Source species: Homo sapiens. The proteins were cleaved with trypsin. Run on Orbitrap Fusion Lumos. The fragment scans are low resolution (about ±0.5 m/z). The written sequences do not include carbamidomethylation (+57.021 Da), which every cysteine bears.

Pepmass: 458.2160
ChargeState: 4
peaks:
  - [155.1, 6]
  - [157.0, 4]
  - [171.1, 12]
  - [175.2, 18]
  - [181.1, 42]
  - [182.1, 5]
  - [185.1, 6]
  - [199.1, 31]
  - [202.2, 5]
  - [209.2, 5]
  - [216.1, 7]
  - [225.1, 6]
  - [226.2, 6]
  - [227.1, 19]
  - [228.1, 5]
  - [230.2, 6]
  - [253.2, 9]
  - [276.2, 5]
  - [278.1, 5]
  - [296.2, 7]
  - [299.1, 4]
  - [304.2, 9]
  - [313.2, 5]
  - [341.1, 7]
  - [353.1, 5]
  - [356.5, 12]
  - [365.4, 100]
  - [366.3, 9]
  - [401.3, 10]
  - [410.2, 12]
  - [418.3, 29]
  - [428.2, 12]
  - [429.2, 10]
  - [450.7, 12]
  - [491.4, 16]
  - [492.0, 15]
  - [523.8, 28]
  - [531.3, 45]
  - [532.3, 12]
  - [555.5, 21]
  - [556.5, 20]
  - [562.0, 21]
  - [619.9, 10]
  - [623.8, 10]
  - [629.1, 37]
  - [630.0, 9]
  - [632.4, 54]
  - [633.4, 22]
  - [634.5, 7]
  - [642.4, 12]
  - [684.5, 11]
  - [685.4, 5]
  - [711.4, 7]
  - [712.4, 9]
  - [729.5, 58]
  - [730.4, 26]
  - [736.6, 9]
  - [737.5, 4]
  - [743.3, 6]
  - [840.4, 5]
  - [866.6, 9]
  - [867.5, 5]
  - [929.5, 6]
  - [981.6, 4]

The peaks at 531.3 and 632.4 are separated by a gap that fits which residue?
Measured gap 101.1 versus residue mass 101.0: a match to threonine (T).

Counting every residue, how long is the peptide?
It contains 15 residues.

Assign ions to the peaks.
y1+ (175.2) | y2+ (304.2) | y3+ (418.3) | y4+ (531.3) | y5+ (632.4) | y6+ (729.5) | y6++ (365.4) | y7+ (866.6) | y8+ (981.6) | y9++ (555.5) | y10++ (629.1) | y12++ (736.6) | y3-NH3+ (401.3) | y6-H2O+ (711.4) | y6-NH3+ (712.4) | y10-H2O++ (619.9) | b2-H2O+ (227.1) | b3-H2O+ (341.1) | b4-H2O+ (428.2) | y8++ or y12+++ (491.4) | y4+ isotope (532.3) | y5+ isotope (633.4) | y6+ isotope (730.4) | y7+ isotope (867.5)

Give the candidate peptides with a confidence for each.
EDNSQFKDHPTLNER, 99%

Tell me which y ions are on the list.
y1, y2, y3, y4, y5, y6, y7, y8, y9, y10 and y12.

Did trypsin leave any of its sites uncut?
Uncut after K7; total 1.

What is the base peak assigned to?
m/z 365.4 represents y6++, namely the last 6 residues (PTLNER), charge 2+.

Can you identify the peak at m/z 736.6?
What appears at m/z 736.6 is y12++, namely the last 12 residues (SQFKDHPTLNER), charge 2+.